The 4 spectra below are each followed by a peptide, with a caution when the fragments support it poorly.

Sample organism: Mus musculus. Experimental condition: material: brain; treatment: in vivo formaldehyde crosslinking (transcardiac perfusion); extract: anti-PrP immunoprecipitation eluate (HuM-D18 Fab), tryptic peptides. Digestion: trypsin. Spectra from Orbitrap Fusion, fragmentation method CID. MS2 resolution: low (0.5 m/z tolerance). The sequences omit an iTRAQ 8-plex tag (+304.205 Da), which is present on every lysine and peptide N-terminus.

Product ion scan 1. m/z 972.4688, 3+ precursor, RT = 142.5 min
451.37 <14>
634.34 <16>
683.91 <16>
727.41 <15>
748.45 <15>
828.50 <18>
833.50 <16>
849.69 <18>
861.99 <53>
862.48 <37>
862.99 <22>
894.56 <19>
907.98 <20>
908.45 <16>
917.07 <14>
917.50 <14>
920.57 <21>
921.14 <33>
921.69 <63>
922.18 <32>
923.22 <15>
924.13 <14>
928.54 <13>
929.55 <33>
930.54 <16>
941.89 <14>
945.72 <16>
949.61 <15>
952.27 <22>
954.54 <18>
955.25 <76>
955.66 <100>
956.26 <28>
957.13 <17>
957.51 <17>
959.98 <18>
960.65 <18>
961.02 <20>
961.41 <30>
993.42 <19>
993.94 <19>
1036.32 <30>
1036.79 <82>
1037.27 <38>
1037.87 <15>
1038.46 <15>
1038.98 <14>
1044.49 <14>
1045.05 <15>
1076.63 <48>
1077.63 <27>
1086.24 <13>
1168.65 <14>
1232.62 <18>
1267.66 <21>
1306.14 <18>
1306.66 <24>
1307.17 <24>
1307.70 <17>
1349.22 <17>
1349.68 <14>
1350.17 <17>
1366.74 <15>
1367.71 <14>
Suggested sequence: WGEAGAEYVVESTGVFTTM[+15.9949]EK (confidence 0.90)
PTMs: oxidation on M19 | Elemental formula: C116[13C]14H199N29[15N]2O42S
Peak identities:
  861.99 b14-H2O++
  1076.63 y6
  929.55 y5
  1077.63 y6 iso1
  1267.66 b9
  920.57 b15++
  993.94 b16++
  1232.62 y8
  828.50 y4
  930.54 y5 iso1
  683.91 b10++
  727.41 y3
  1366.74 b10
  748.45 b4 or b11++
  1044.49 b17++
  451.37 y1
  1168.65 b8 or b19++
  1367.71 b10 iso1
  1086.24 b18-H2O++

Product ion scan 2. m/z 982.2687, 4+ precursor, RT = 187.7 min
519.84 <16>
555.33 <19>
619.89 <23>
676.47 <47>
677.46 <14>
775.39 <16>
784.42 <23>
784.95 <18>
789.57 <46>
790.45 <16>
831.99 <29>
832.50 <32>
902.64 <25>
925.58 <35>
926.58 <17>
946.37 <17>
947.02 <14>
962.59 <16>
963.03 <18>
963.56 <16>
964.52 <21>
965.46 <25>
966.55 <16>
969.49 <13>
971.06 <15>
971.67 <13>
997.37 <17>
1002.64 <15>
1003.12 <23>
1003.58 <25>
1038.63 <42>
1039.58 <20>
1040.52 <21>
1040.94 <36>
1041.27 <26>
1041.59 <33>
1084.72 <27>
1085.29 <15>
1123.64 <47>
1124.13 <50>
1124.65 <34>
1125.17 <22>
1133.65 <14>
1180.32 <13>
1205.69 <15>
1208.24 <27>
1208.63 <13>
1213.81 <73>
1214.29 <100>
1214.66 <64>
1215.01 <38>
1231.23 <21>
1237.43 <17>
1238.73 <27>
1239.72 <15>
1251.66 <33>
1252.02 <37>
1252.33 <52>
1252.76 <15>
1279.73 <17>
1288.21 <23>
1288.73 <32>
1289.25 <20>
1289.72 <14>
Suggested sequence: TAFDDAIAELDTLNEDSYKDSTLIM[+15.9949]QLLR (confidence 0.90)
PTMs: oxidation on M25 | Elemental formula: C157[13C]14H277N41[15N]2O59S
Peak identities:
  676.47 y5
  1123.64 y16++
  789.57 y6
  1038.63 b7
  925.58 b6
  1238.73 b9
  1003.58 y8
  902.64 y7
  1288.21 y19++
  1039.58 b7 iso1
  926.58 b6 iso1
  962.59 b15++
  790.45 y6 iso1
  1205.69 y10
  1239.72 b9 iso1
  677.46 y5 iso1
  1180.32 y17++

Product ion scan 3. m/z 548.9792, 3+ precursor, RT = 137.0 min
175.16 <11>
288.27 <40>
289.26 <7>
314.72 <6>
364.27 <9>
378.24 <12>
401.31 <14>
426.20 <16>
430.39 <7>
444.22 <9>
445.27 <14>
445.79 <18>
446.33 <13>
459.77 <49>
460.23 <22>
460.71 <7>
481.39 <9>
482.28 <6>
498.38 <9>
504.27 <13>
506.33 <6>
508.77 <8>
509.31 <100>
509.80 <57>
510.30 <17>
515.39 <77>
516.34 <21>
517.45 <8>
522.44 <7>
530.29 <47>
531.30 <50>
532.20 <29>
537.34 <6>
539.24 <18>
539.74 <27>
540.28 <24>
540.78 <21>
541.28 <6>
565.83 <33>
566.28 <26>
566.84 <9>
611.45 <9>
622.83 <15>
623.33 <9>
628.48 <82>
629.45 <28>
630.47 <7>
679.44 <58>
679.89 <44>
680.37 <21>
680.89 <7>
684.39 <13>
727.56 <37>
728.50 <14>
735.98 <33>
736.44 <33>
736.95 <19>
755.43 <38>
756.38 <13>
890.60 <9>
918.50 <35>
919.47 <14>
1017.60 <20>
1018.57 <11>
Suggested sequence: SYEAYVLNIIR (confidence 0.99)
PTMs: only the fixed ones | Elemental formula: C69[13C]7H121N18[15N]O21
Peak identities:
  509.31 b6++
  628.48 y5
  515.39 y4
  679.44 b9++
  459.77 b5++
  288.27 y2
  755.43 b4
  727.56 y6
  918.50 b5
  565.83 b7++
  735.98 b10++
  629.45 y5 iso1
  516.34 y4 iso1
  1017.60 b6
  445.79 y7++
  622.83 b8++
  401.31 y3
  728.50 y6 iso1
  919.47 b5 iso1
  756.38 b4 iso1
  684.39 b3
  175.16 y1
  1018.57 b6 iso1
  890.60 y7
  364.27 a1 or y6++
  481.39 y8++
  498.38 y4-NH3
  611.45 y5-NH3
  314.72 y5++

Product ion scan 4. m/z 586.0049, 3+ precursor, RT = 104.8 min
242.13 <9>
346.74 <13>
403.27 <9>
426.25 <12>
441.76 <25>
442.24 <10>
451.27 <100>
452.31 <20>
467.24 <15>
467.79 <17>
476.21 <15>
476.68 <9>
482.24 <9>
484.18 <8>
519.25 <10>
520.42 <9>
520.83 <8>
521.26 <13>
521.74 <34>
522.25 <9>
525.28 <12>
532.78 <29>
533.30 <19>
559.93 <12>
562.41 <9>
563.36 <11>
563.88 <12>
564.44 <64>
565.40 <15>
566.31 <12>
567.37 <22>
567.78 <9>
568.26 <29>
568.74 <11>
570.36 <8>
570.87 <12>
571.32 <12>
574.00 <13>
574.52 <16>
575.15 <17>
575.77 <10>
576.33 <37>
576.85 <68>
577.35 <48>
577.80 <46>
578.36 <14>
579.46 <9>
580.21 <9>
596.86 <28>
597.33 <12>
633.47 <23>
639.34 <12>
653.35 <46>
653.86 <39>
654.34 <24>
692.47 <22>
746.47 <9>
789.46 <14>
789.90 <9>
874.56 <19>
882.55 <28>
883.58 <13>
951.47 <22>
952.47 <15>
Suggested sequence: M[+15.9949]ELQEIQLK (confidence 0.40); else M[+15.9949]EIQEIQLK (confidence 0.40)
Peak identities for the leading candidate:
  451.27 y1
  564.44 y2
  653.35 b8++ or y8++
  532.78 b6++
  596.86 b7++
  692.47 y3
  951.47 b5
  565.40 y2 iso1
  476.21 b5++
  952.47 b5 iso1